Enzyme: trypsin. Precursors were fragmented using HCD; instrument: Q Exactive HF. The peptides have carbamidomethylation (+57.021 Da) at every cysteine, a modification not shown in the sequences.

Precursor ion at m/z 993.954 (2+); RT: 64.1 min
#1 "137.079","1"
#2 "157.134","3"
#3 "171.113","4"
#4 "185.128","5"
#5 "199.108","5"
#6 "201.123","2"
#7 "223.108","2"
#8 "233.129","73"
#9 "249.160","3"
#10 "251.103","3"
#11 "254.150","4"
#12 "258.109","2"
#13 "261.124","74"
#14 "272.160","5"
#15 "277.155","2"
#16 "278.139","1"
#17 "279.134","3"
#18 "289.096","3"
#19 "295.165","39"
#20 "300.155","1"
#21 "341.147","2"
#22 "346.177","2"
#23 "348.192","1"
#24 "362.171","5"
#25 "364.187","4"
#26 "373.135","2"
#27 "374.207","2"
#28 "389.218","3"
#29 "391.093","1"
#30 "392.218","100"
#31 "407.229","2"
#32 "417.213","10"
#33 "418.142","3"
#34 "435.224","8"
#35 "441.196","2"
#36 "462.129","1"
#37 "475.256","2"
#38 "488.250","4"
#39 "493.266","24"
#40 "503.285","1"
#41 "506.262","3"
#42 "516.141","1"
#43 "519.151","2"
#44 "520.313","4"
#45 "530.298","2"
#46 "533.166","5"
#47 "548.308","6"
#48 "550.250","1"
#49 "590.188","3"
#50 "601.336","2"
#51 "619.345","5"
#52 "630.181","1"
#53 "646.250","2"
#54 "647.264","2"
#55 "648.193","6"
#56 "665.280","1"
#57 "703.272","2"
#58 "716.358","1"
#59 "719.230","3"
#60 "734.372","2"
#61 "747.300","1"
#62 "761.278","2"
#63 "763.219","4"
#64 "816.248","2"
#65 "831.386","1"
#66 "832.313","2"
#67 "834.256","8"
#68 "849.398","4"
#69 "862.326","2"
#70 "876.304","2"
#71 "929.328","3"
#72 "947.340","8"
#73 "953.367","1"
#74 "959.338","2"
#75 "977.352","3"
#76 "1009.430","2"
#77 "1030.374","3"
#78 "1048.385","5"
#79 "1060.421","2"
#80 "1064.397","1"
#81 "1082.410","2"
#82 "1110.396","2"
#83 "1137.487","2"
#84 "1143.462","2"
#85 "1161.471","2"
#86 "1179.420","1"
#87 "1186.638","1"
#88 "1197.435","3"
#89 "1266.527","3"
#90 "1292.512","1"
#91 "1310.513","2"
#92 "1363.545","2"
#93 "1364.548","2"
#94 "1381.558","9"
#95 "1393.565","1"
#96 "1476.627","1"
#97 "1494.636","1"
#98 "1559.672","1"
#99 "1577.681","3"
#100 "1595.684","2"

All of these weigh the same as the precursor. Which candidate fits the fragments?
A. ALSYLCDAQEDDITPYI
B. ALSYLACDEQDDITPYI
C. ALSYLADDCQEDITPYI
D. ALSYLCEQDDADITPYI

C, that is, ALSYLADDCQEDITPYI.

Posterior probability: 99%
Assigned peaks: 295.165 (y2); 392.218 (y3); 493.266 (y4); 185.128 (b2); 272.160 (b3); 435.224 (b4); 548.308 (b5); 619.345 (b6); 734.372 (b7); 849.398 (b8); 1009.430 (b9); 1137.487 (b10); 1266.527 (b11); 1381.558 (b12); 1494.636 (b13); 1595.684 (b14); 277.155 (y2-H2O); 374.207 (y3-H2O); 475.256 (y4-H2O); 254.150 (b3-H2O); 417.213 (b4-H2O); 530.298 (b5-H2O); 601.336 (b6-H2O); 716.358 (b7-H2O); 831.386 (b8-H2O); 1363.545 (b12-H2O); 1476.627 (b13-H2O); 1577.681 (b14-H2O); 157.134 (a2); 407.229 (a4); 520.313 (a5); 171.113 (internal-TP-CO); 199.108 (internal-TP); 201.123 (internal-LS); 223.108 (internal-SY-CO); 233.129 (internal-PY-CO); 251.103 (internal-SY); 258.109 (internal-QE); 261.124 (internal-PY); 289.096 (internal-CQ); 300.155 (internal-LAD); 346.177 (internal-LSY-H2O); 348.192 (internal-YLA); 362.171 (internal-TPY); 364.187 (internal-LSY); 373.135 (internal-QED); 391.093 (internal-DDC); 418.142 (internal-CQE); 462.129 (internal-ADDC); 519.151 (internal-DDCQ); 533.166 (internal-DCQE); 1364.548 (b12-H2O 13C)